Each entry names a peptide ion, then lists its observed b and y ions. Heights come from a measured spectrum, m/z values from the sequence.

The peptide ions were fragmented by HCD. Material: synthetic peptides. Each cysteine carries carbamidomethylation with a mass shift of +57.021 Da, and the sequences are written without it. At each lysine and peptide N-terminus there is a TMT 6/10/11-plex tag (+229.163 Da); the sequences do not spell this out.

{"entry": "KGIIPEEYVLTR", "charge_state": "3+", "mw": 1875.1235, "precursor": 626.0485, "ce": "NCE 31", "mzs": [175.119,276.167,294.218,322.728,379.270,389.251,435.812,488.319,503.764,548.860,560.306,613.381,644.450,651.382,694.913,744.447,757.534,780.425,800.989,851.513,870.618,909.468,1006.520,1119.604,1225.756,1289.710], "intensities": [140,30,60,60,599,30,999,30,170,120,20,250,10,100,240,250,90,130,120,60,130,80,829,110,10,50], "label": ["y1","y2","b1^2+","b2^2+","b3^2+","y3","b4^2+","y4","y8^2+","b6^2+","y9^2+","b7^2+","b2","y5","b8^2+","b9^2+","b3","y6","b10^2+","b11^2+","b4","y7","y8","y9","b7","y11"]}

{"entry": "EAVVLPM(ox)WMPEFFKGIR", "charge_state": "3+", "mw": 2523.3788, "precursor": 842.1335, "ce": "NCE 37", "mzs": [175.119,345.224,351.745,359.213,430.250,498.813,529.318,611.861,628.387,677.381,702.482,741.471,770.421,838.524,849.551,892.465,985.559,996.619,1125.662,1222.715,1353.755,1539.834], "intensities": [120,40,20,160,240,120,559,360,919,110,20,999,80,30,40,50,80,70,30,509,80,30], "label": ["y1","y3","y4^2+","b1","b2","y6^2+","b3","y8^2+","b4","y9^2+","y4","b5","y10^2+","b6","y5","y12^2+","b7","y6","y7","y8","y9","y10"]}

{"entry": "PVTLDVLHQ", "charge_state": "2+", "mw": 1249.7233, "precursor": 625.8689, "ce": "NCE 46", "mzs": [147.076,284.135,327.223,426.291,527.339,640.423,755.450,854.518,967.603], "intensities": [50,90,10,150,180,80,999,110,20], "label": ["y1","y2","b1","b2","b3","b4","b5","b6","b7"]}

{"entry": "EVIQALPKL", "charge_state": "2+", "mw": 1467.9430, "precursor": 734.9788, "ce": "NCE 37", "mzs": [359.213,458.281,489.360,571.365,586.413,669.431,699.424,699.497,770.461,883.545,898.592,1011.676,1110.745], "intensities": [450,420,40,280,999,120,230,70,400,360,150,90,50], "label": ["b1","b2","y2","b3","y3","b8^2+","b4","y4","b5","b6","y6","y7","y8"]}

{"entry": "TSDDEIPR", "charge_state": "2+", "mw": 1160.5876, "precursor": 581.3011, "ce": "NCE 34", "mzs": [175.119,272.172,331.218,385.256,418.250,514.298,533.277,629.325,648.304,744.352,777.346,831.384,890.430], "intensities": [290,420,150,509,50,939,509,460,999,40,929,110,380], "label": ["y1","y2","b1","y3","b2","y4","b3","y5","b4","y6","b5","y7","b6"]}

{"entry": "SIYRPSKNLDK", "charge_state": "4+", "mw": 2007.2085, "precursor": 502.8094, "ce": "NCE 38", "mzs": [317.202,375.229,376.276,420.596,430.286,468.950,491.303,538.347,544.987,564.678,581.863,593.350,604.387,630.390,718.430], "intensities": [176,470,940,59,529,59,411,118,529,59,235,235,118,999,118], "label": ["b1","b4^2+","y1","y7^3+","b2","b8^3+","y2","y5^2+","b10^3+","y10^3+","y6^2+","b3","y3","y7^2+","y4"]}